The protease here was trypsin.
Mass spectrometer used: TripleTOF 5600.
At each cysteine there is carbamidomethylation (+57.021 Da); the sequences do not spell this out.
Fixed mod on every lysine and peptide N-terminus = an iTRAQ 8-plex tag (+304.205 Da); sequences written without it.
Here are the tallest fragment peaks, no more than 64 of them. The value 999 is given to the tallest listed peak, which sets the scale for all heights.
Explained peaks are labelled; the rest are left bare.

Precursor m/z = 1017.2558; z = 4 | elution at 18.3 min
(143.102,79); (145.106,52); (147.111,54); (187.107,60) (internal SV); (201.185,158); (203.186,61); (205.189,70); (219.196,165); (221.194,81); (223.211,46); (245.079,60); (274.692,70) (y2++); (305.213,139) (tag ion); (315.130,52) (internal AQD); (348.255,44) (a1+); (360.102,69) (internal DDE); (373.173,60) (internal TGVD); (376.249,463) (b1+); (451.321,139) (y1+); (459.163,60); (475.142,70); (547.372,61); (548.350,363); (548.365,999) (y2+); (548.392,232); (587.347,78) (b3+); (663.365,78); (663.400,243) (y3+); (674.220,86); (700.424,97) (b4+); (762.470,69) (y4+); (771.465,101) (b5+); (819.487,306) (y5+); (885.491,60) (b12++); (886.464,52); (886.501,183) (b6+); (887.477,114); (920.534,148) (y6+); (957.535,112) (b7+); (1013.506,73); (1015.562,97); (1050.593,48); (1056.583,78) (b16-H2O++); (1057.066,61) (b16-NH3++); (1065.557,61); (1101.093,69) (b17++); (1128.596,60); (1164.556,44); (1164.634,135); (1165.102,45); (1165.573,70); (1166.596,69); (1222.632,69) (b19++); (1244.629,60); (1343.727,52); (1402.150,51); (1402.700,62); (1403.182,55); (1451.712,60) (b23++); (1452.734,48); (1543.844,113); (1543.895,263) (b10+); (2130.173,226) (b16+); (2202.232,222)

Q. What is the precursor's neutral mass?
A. Using (m/z − 1.00728) × 4, the mass is 4064.994 Da.

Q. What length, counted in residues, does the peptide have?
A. Peptide length = 31 residues.

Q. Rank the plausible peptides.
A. APNLAN[+0.9840]AGPKPESSSVAQDDEDVDETGVDPK 99%

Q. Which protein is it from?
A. NAC-A/B domain-containing protein (Ahy_A10g046983, A0A445B182), residues 143 to 173; number of other genes with the same peptide: 1.